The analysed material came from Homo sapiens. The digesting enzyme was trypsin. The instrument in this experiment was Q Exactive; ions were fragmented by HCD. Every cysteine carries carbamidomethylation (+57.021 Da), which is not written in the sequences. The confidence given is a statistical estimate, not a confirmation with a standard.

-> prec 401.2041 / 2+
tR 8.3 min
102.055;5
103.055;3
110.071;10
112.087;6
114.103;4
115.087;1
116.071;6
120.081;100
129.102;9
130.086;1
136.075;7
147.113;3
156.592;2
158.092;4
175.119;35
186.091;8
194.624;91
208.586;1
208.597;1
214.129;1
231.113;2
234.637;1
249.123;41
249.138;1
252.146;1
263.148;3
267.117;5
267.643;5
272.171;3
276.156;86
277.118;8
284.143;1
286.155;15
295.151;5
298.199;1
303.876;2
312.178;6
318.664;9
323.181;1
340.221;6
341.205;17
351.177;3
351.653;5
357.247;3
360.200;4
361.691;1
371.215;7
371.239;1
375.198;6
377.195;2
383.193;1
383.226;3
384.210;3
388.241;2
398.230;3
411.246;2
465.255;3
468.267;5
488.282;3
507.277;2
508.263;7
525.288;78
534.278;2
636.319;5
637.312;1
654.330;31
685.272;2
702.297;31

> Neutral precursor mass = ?
800.394 Da. Working: subtract the proton mass 1.00728 from the m/z, then multiply by 2.

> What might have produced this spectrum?
FEGGVHR [0.99]

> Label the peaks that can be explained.
imm(F) at 120.081; y5 at 525.288; a2 at 249.123; y1 at 175.119; y6 at 654.330; imm(H) at 110.071; y6-H2O 2+ at 318.664; b2 at 277.118; y5-NH3 at 508.263; y2 at 312.178; imm(R-NH3) at 112.087; y4 at 468.267; imm(E) at 102.055; y6-H2O at 636.319; y2-NH3 at 295.151; y1-NH3 at 158.092; y5 2+ at 263.148; int GGVH at 351.177; y3 at 411.246; y4 2+ at 234.637